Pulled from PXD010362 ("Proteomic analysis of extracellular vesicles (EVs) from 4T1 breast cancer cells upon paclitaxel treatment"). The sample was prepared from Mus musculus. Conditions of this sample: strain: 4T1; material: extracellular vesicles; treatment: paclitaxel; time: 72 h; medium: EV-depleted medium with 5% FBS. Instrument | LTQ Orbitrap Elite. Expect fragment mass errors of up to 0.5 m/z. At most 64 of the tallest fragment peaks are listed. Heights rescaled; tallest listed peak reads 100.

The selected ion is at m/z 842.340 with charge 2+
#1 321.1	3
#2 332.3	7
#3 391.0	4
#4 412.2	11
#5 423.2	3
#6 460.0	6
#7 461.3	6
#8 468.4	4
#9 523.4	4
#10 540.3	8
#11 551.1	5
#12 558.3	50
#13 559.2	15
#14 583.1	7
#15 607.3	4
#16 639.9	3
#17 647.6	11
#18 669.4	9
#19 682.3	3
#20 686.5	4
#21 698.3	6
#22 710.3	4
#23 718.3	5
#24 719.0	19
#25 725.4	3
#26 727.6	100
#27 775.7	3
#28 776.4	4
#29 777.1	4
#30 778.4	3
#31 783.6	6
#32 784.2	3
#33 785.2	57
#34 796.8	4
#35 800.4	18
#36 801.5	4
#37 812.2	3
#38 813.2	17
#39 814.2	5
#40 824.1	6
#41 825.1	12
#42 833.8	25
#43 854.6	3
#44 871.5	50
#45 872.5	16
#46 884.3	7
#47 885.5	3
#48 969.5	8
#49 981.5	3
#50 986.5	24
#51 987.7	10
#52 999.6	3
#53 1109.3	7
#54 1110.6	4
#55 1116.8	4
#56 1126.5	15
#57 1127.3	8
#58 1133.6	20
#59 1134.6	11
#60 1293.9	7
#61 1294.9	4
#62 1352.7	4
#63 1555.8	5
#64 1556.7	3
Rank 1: DDC[+57.0215]C[+57.0215]FDANQPEGKK (confidence 0.99)
Mods: carbamidomethylation on C3 and carbamidomethylation on C4
Matched intensity: 73%
Cleavages seen: 10 of 13
From protein: Disintegrin and metalloproteinase domain-containing protein 10 (Adam10, O35598)
Residues: 482-495
Organism: Mus musculus
Neutral mass: 1682.665 Da
Residues whose order the peaks leave open: G12-K14
Ion assignments: 332.3: y3, 391.0: b3, 461.3: y4, 540.3: y5-18, 551.1: b4, 558.3: y5, 559.2: y5+i, 647.6: y11(2+), 669.4: y6-17, 686.5: y6, 698.3: b5, 727.6: y12(2+), 785.2: a6 or y13(2+), 800.4: y7, 801.5: y7+i, 813.2: b6, 814.2: b6+i, 854.6: y8-17, 871.5: y8, 872.5: y8+i, 884.3: b7, 885.5: b7+i, 969.5: y9-17, 986.5: y9, 987.7: y9+i, 1109.3: b9-17, 1126.5: b9, 1127.3: b9+i, 1133.6: y10, 1134.6: y10+i